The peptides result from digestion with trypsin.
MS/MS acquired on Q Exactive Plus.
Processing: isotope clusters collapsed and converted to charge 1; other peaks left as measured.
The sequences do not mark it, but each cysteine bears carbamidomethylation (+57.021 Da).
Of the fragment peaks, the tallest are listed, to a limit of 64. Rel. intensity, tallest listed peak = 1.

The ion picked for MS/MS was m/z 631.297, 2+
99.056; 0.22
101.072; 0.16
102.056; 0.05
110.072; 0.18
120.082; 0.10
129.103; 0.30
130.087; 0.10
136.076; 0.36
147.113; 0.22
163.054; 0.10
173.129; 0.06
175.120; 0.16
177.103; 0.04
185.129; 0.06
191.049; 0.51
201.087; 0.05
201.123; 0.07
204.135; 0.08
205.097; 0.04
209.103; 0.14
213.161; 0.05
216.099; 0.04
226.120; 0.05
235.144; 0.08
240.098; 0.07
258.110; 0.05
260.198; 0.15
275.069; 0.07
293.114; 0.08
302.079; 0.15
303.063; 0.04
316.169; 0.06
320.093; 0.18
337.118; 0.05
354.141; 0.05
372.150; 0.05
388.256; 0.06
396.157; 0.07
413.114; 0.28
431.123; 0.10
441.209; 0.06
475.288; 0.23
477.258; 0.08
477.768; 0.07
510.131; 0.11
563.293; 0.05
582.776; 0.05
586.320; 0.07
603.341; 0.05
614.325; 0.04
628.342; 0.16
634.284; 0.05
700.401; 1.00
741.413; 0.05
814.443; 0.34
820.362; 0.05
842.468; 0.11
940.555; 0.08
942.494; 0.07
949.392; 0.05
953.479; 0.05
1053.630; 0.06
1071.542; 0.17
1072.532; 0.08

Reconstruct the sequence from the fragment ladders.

The precursor at m/z 631.297 with charge 2+ has a neutral mass of 1260.579 Da.

y ladder, read from the C-terminal end, beginning with water plus a proton (19.018):
y1 147.113: +128.095 = K
y2 260.198: +113.085 = L/I
y3 388.256: +128.058 = Q
y4 475.288: +87.032 = S
y5 603.341: +128.053 = Q
y6 700.401: +97.060 = P
y7 814.443: +114.042 = N
y8 942.494: +128.051 = Q
y9 1071.542: +129.048 = E
Going from the last y ion to the whole peptide (MH+): 190.04 = M(+15.99) with the terminal +43.01

b ladder, starting at 1.007 for a proton, read from the N-terminus:
b1 191.049: +190.042 = M(+15.99) with the terminal +43.01
b2 320.093: +129.044 = E

The peptide comes out as (carb)-M(ox)EQNPQSQLK, calculated mass 1260.577 Da. Caveat: nothing in these steps tells L from I.

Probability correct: 0.90
Ion assignments: y1 (147.113), y2 (260.198), y3 (388.256), y4 (475.288), y5 (603.341), y6 (700.401), y7 (814.443), y8 (942.494), y9 (1071.542), b1 (191.049), b2 (320.093), y1-H2O (129.103), y1-NH3 (130.087), y5-NH3 (586.320), b2-H2O (302.079), b3-NH3 (431.123), a1 (163.054), internal QS (216.099), internal PQ (226.120), internal EQ-H2O (240.098), internal EQ (258.110), internal EQN-H2O (354.141), internal EQN (372.150), internal PQSQ (441.209), Imm-Q (101.072), Imm-E (102.056)